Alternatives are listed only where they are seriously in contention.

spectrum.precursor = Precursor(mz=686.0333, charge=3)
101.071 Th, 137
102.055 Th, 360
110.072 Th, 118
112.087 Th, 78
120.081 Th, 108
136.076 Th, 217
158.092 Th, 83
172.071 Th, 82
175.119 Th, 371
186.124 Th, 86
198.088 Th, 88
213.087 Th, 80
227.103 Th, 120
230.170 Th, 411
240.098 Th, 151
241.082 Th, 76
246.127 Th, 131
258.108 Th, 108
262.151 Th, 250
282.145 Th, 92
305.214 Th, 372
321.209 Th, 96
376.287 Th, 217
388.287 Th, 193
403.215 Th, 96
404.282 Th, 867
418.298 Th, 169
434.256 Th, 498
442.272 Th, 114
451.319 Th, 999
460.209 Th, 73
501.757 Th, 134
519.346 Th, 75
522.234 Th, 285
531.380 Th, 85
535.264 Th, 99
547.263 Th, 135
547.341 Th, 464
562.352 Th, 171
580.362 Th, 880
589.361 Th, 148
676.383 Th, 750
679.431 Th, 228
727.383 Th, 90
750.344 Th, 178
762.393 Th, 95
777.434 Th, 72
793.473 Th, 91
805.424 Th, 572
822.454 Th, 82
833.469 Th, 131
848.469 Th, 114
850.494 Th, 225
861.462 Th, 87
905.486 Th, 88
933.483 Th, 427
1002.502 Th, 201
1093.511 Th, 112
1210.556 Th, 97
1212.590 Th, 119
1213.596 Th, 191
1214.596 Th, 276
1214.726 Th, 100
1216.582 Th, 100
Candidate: (tmtpro)-EIEEQC(cam)LGNVEK(tmtpro)
Certainty: 99%
PTMs: a TMTpro tag on the N-terminus, carbamidomethylation on C6 and a TMTpro tag on K12; Calculated mass: 2055.0804 Da; Error: -1.1 ppm; Share of listed intensity explained: 51%; Residues whose order the peaks leave open: none
Interpreted peaks: {"101.071": "immonium Q", "102.055": "immonium E", "172.071": "int GN", "240.098": "int EQ-H2O", "258.108": "int EQ", "305.214": "cleaved tag", "434.256": "b1+", "451.319": "y1+", "519.346": "a2+", "547.341": "b2+", "562.352": "y2-H2O+", "580.362": "y2+", "676.383": "b3+", "679.431": "y3+", "777.434": "a4+", "793.473": "y4+", "805.424": "b4+", "833.469": "y5-NH3+", "850.494": "y5+", "905.486": "a5+", "933.483": "b5+", "1093.511": "b6+"}

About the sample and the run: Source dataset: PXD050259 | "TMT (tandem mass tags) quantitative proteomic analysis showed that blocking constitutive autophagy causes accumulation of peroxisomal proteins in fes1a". The sample comes from Arabidopsis thaliana. Sample conditions: material: seedlings; medium: MS solid medium. Protein digestion was performed with trypsin. The instrument was Q Exactive HF, and the fragmentation method was HCD.